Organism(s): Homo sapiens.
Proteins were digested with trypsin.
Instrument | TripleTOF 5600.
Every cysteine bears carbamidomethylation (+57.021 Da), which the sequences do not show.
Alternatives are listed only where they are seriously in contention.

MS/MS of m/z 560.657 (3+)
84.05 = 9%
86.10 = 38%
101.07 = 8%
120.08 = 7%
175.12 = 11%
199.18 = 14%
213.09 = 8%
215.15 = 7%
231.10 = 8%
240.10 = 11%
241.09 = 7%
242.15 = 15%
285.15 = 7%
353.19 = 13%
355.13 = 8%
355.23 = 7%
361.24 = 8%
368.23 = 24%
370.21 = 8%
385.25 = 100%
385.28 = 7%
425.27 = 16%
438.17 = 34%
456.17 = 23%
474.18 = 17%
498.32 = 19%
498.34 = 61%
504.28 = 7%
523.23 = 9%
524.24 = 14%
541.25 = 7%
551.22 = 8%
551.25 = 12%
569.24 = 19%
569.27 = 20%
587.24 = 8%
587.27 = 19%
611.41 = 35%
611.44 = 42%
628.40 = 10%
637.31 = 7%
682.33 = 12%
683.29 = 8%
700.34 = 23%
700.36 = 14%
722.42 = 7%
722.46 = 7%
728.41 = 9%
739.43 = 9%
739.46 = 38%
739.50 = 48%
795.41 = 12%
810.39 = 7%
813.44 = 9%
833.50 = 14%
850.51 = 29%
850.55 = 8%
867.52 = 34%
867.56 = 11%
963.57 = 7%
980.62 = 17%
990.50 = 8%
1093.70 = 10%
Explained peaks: 175.12 y1 +R, 385.25 y3 +PL, 498.34 y4 +L, 611.41 y5 +L, 739.50 y6 +Q, 867.56 y7 +Q, 980.62 y8 +L, 1093.70 y9 +I, 474.18 b4, 587.27 b5 +I, 700.36 b6 +I, 813.44 b7 +L, 368.23 y3-NH3, 722.46 y6-NH3, 850.51 y7-NH3, 355.13 b3-H2O, 456.17 b4-H2O, 569.27 b5-H2O, 682.33 b6-H2O, 795.41 b7-H2O, 231.10 a2, 242.15 int(LQ), 370.21 int(LQQ), 101.07 Imm-Q
Plausible peptides: {"EENTIILQQLLPLR": "secure, 99%"}
Share of listed intensity explained: 50% | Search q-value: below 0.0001 | Precursor neutral mass: 1678.949 Da